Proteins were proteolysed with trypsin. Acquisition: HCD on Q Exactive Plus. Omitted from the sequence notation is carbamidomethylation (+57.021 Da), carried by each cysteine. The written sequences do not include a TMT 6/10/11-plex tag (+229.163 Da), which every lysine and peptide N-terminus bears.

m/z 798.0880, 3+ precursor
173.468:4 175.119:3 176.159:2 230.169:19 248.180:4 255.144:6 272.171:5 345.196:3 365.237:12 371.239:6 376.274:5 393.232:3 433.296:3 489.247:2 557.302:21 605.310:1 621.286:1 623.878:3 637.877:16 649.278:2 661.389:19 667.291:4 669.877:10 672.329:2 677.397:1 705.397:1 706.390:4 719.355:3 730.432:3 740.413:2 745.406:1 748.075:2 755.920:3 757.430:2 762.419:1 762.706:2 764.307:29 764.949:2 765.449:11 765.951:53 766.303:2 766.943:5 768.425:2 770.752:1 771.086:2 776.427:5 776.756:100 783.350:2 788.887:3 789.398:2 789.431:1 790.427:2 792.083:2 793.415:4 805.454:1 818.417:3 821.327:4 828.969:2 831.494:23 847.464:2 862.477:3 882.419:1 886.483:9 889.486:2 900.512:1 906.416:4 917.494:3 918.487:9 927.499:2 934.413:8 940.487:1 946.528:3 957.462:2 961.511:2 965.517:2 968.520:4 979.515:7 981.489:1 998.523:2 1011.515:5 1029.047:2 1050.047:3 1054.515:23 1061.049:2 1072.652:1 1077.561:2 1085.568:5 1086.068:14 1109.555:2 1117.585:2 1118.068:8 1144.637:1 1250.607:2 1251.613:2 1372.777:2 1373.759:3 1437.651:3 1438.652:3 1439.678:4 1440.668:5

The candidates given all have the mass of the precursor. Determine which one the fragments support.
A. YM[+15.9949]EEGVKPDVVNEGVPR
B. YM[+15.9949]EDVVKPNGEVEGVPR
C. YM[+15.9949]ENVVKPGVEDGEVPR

The answer is C.

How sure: 99%
Peak identities: {"y1": 175.12, "tag ion": 230.17, "y2-NH3": 255.14, "y2": 272.17, "a1": 365.24, "y3": 371.24, "b1": 393.23, "y5": 557.30, "b3-CH4SO": 605.31, "b7^2": 669.88, "y6": 672.33, "y11^2": 706.39, "b4-CH4SO": 719.36, "y12^2": 755.92, "precursor-CH4SO^3": 776.76, "b4": 783.35, "precursor-H2O^3": 792.08, "y13^2": 805.45, "b5-CH4SO": 818.42, "y14^2": 862.48, "b5": 882.42, "b6-CH4SO": 917.49, "b12^2": 918.49, "y9": 957.46, "b6": 981.49, "b14^2": 1011.52, "y10": 1054.52, "b15^2": 1061.05}